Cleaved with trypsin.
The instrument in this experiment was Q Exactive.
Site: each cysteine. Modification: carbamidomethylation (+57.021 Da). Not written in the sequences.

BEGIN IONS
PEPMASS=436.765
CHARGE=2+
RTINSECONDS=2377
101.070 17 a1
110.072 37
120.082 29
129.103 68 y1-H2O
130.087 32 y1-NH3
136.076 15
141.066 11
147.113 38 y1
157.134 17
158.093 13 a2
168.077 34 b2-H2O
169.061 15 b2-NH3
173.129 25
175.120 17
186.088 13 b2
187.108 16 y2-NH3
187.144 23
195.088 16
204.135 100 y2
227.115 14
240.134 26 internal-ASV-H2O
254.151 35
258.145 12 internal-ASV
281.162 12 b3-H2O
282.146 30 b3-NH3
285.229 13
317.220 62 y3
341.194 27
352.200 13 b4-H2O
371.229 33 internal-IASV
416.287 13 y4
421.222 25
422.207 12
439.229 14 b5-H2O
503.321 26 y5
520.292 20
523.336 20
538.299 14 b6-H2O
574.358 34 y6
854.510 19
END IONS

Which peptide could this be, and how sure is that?
QGIASVLGK [near certain, 99%]

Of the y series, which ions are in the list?
y1, y2, y3, y4, y5 and y6.